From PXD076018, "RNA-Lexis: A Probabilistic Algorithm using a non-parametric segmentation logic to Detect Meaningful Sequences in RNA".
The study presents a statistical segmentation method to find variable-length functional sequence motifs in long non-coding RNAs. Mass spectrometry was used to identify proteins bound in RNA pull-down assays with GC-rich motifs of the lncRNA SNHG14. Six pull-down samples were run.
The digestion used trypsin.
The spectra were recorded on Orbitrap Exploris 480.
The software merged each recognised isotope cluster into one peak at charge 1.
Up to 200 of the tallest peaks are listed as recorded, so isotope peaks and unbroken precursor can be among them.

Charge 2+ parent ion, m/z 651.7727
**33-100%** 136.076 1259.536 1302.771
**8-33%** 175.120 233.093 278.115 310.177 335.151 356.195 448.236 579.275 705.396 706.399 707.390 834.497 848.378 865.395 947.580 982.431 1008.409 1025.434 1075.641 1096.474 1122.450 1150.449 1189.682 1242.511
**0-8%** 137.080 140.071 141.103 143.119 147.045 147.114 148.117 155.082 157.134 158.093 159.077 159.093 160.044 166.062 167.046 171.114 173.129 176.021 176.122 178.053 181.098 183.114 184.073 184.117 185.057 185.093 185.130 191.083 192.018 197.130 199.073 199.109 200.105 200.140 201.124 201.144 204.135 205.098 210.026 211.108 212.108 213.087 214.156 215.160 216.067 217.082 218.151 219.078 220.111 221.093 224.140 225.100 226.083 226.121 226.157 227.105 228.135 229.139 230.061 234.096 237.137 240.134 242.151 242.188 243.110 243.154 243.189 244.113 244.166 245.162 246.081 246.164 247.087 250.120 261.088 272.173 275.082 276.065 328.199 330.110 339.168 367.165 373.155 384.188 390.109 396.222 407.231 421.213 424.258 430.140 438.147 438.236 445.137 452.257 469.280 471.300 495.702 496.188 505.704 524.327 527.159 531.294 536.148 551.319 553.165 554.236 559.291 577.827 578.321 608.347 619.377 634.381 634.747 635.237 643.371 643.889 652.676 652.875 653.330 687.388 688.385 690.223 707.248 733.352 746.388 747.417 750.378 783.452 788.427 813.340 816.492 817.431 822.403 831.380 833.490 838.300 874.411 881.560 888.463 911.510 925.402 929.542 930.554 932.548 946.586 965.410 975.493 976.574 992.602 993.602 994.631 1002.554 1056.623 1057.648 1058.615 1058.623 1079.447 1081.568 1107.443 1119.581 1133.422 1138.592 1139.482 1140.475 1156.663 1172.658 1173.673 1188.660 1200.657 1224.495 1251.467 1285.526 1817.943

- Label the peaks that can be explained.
  175.120 y1, 335.151 y2, 448.236 y3, 579.275 y4, 750.378 y5, 865.395 y6, 1025.434 y7, 1139.482 y8, 278.115 b2, 438.147 b3, 158.093 y1-NH3, 733.352 y5-NH3, 848.378 y6-NH3, 1008.409 y7-NH3, 1122.450 y8-NH3, 261.088 b2-NH3, 536.148 b4-NH3, 707.248 b5-NH3, 838.300 b6-NH3, 250.120 a2, 390.109 internal NC[Carbamidomethyl]D, 136.076 imm(Y), 137.080 imm(Y) isotope, 176.122 y1 isotope

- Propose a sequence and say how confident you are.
  1. YNC[Carbamidomethyl]DK[Carbamyl]MIC[Carbamidomethyl]R: highly likely, 90%

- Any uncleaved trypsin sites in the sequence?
  No missed cleavages.

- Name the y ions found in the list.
  y1, y2, y3, y4, y5, y6, y7 and y8.

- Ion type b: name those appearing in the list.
  b2 and b3.

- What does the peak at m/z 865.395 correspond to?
  m/z 865.395 corresponds to y6, i.e. the last 6 residues (DKMICR), charge 1+.